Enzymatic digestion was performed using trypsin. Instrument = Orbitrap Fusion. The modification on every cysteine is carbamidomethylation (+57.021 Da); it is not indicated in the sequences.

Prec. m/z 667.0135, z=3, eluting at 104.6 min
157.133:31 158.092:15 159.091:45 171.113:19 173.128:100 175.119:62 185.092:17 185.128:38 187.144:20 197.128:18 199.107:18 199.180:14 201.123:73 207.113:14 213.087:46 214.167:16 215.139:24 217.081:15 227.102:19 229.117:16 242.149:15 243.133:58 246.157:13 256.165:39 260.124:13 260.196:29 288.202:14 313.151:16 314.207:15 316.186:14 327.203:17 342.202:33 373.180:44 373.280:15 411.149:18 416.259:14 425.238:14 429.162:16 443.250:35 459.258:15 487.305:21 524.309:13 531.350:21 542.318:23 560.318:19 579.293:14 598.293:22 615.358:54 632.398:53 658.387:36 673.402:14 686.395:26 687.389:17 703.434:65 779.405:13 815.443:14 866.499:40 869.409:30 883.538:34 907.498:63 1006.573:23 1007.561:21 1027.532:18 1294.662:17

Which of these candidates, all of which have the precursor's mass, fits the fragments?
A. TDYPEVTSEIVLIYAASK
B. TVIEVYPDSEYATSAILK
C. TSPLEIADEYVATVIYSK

B fits best.

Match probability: 99%
Assigned peaks: 173.128 = a2; 201.123 = b2; 703.434 = y7; 632.398 = y6; 866.499 = y8; 443.250 = b4; 342.202 = internal-VIE; 260.196 = y2; 542.318 = b5; 531.350 = y5; 187.144 = y3^2; 1294.662 = y12; 429.162 = internal-PDSE; 373.280 = y3; 314.207 = b3; 425.238 = b4-H2O; 260.124 = internal-ATS; 524.309 = b5-H2O